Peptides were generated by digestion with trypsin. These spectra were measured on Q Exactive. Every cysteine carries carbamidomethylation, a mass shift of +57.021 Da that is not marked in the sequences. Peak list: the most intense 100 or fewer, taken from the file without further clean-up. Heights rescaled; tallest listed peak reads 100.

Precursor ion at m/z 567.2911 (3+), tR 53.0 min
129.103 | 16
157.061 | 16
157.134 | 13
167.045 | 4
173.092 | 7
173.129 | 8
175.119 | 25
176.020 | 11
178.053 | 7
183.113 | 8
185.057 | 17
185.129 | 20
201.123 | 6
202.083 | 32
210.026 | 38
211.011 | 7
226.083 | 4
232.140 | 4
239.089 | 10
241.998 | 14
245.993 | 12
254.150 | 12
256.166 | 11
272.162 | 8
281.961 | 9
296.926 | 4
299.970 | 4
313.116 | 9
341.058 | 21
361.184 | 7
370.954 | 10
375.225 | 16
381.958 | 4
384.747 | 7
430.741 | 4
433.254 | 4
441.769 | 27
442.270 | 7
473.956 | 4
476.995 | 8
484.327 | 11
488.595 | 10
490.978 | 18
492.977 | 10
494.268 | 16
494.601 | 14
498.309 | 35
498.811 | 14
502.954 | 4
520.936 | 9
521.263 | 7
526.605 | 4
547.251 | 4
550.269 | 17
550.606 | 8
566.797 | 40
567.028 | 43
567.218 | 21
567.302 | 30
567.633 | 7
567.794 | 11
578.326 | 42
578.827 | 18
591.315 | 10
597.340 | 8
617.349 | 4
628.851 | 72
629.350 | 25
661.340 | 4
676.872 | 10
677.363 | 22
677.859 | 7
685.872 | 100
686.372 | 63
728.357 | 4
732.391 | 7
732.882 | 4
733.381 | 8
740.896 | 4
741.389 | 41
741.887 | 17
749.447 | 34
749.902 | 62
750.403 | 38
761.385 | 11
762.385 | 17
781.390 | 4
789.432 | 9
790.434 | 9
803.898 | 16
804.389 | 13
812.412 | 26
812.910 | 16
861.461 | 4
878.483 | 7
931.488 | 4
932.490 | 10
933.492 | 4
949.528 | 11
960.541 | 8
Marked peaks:
y1 +R 175.119
y4 +PLV 484.327
y6 2+ +QR 384.747
y7 2+ +N 441.769
y8 2+ +I 498.309
y9 2+ +C 578.326
y10 2+ +T 628.851
y11 2+ +N 685.872
y12 2+ +Q 749.902
b2 +SN 202.083
y7-NH3 2+ 433.254
y11-H2O 2+ 676.872
y11-NH3 2+ 677.363
y12-H2O 2+ 740.896
y12-NH3 2+ 741.389
b2-NH3 185.057
b3-NH3 313.116
y7 2+ 13C 442.270
y8 2+ 13C 498.811
y9 2+ 13C 578.827
y10 2+ 13C 629.350
y11-NH3 2+ 13C 677.859
y11 2+ 13C 686.372
y12-NH3 2+ 13C 741.887
y12 2+ 13C 750.403
Possible peptides:
#1 SNQNTCINQRPLVR (0.99)
PTMs: only the fixed ones; Calculated monoisotopic mass: 1698.8584 Da; Precursor mass error: -4.1 ppm; Intensity explained: 45%; Bond coverage: 9 of 13; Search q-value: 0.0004; Precursor neutral mass: 1698.851 Da; Order not shown by the fragments: S1-N2, Q9-R10, P11-V13